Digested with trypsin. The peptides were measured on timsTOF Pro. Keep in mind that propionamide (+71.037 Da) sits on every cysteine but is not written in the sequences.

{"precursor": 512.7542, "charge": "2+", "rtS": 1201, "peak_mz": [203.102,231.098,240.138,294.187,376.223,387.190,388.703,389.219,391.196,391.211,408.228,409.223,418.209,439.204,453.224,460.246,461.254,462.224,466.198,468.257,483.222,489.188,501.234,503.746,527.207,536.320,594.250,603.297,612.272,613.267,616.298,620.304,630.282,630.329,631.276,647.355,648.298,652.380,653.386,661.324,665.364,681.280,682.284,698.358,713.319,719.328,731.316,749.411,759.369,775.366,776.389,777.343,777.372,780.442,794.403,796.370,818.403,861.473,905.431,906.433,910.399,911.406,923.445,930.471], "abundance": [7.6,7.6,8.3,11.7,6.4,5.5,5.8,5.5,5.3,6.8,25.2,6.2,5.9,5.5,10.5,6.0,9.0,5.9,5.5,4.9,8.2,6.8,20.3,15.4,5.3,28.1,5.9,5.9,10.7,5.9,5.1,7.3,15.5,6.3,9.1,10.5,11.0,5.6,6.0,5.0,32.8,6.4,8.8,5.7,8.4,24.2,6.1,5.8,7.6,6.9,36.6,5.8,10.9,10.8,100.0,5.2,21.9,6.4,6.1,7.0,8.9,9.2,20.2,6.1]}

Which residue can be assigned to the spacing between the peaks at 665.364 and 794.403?
The gap equals 129.039 and corresponds to glutamate (E), which has a residue mass of 129.043.

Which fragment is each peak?
294.19 -> y2 +FK, 408.23 -> y3 +N, 536.32 -> y4 +K, 665.36 -> y5 +E, 794.40 -> y6 +E, 923.45 -> y7 +E, 462.22 -> y7^2+, 231.10 -> b2 +TE, 489.19 -> b4 +EE, 731.32 -> b6 +KN, 391.20 -> y3-NH3, 647.36 -> y5-H2O, 776.39 -> y6-H2O, 777.37 -> y6-NH3, 388.70 -> y6-H2O^2+, 905.43 -> y7-H2O, 906.43 -> y7-NH3, 453.22 -> y7-H2O^2+, 713.32 -> b6-H2O, 203.10 -> a2, 503.75 -> p-H2O^2+, 387.19 -> int EEK, 501.23 -> int EEKN

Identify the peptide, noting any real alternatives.
* TEEEKNFK - 0.99